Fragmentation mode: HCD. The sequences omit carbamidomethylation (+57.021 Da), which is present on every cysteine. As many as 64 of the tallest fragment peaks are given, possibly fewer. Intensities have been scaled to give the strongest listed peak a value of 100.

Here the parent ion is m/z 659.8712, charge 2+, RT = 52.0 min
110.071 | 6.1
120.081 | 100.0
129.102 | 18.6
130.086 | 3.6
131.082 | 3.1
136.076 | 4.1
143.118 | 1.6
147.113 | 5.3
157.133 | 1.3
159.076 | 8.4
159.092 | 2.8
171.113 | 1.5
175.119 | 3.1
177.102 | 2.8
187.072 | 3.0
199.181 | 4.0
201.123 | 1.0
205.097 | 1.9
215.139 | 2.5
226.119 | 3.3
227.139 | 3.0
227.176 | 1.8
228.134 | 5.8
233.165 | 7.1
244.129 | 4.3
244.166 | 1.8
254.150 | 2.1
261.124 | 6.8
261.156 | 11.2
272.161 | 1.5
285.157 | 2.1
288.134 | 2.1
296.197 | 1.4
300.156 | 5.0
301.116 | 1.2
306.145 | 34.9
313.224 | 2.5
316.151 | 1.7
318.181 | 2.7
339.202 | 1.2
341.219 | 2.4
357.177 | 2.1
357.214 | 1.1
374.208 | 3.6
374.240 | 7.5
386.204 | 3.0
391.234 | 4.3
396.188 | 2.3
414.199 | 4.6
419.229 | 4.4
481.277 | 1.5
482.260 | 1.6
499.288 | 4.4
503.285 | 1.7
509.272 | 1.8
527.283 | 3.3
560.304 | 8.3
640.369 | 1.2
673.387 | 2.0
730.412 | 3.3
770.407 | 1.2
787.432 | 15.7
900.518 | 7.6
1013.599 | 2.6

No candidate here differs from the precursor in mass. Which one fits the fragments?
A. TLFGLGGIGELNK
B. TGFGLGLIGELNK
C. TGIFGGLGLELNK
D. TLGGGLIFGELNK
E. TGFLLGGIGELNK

TGFLLGGIGELNK, listed as E. b and y ions matched to peaks: 11 for A, 9 for B, 9 for C, 9 for D and 13 for E.

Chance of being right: 99%
Annotated peaks: 147.113 y1, 261.156 y2, 374.240 y3, 503.285 y4, 560.304 y5, 673.387 y6, 730.412 y7, 787.432 y8, 900.518 y9, 1013.599 y10, 159.076 b2, 306.145 b3, 419.229 b4, 129.102 y1-18, 130.086 y1-17, 244.129 y2-17, 357.214 y3-17, 770.407 y8-17, 288.134 b3-18, 131.082 a2, 391.234 a4, 143.118 internal-LG-28, 171.113 internal-LG, 177.102 internal-GF-28, 187.072 internal-GE, 199.181 internal-LL-28, 205.097 internal-GF, 227.176 internal-LL, 228.134 internal-LN, 285.157 internal-GGIG, 300.156 internal-IGE, 318.181 internal-GFL, 341.219 internal-LLGG, 357.177 internal-ELN, 414.199 internal-GELN, 120.081 imm. F